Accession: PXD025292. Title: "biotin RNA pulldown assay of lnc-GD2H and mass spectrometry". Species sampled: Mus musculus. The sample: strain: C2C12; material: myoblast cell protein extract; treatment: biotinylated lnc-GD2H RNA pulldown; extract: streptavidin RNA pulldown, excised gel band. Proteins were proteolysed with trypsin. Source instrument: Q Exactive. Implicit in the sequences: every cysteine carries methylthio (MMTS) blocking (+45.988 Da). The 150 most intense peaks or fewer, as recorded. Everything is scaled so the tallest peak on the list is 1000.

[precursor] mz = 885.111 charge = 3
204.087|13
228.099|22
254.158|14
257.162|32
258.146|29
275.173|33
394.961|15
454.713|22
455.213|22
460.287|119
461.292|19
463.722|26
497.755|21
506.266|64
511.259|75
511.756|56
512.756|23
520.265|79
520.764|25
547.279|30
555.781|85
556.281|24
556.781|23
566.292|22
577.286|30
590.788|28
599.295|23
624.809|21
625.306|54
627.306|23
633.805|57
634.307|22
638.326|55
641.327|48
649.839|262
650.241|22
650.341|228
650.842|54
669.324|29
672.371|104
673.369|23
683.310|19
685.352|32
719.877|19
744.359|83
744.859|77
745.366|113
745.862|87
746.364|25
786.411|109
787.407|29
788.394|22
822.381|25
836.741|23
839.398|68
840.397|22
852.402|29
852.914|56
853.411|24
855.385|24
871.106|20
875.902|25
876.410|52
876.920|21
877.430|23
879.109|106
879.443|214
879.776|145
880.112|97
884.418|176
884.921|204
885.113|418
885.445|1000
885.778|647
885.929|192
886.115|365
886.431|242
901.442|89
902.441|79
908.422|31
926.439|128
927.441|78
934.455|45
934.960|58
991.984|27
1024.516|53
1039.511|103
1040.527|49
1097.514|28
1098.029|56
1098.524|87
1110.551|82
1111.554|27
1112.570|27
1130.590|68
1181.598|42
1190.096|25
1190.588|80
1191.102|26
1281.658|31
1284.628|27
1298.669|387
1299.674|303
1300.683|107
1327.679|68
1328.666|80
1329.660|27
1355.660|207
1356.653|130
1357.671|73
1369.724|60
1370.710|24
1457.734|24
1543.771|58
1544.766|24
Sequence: ATPRPDSNSLASSAPATKDNPDGKQK
Assignment confidence: 99%
Mods: none
Molecular formula: C109H181N35O42
Bonds covered: 14 of 25
Species: Mus musculus
Observed mass: 2652.311 Da
Fragment matches:
275.17: y2+
460.29: y4+
672.37: y6+
786.41: y7+
901.44: y8+
1130.59: y10+
1298.67: y12+
649.84: y12++
1369.72: y13+
685.35: y13++
1543.77: y15+
638.33: b6+
839.40: b8+
926.44: b9+
463.72: b9++
1039.51: b10+
520.27: b10++
1110.55: b11+
555.78: b11++
599.30: b12++
1284.63: b13+
1355.66: b14+
934.46: b19++
1097.51: b22++
1190.10: b24++
257.16: y2-H2O+
258.15: y2-NH3+
1281.66: y12-NH3+
641.33: y12-NH3++
719.88: y14-H2O++
506.27: b5-NH3+
822.38: b8-NH3+
908.42: b9-H2O+
454.71: b9-H2O++
511.26: b10-H2O++
590.79: b12-NH3++
633.81: b13-H2O++
669.32: b14-H2O++
879.11: precursor-H2O+++
879.44: precursor-NH3+++
885.11: precursor+++
627.31: int. PATKDN
455.21: b9-H2O++ isotope
461.29: y4+ isotope
511.76: b10-H2O++ isotope
520.76: b10++ isotope
556.28: b11++ isotope
556.78: b11++ 2nd isotope
634.31: b13-H2O++ isotope
650.34: y12++ isotope
650.84: y12++ 2nd isotope
673.37: y6+ isotope
840.40: b8+ isotope
879.78: precursor-NH3+++ isotope
880.11: precursor-NH3+++ 2nd isotope
885.45: precursor+++ isotope
885.78: precursor+++ 2nd isotope
886.12: precursor+++ 3rd isotope
902.44: y8+ isotope
927.44: b9+ isotope
934.96: b19++ isotope
1111.55: b11+ isotope
1299.67: y12+ isotope
1300.68: y12+ 2nd isotope
1356.65: b14+ isotope
1544.77: y15+ isotope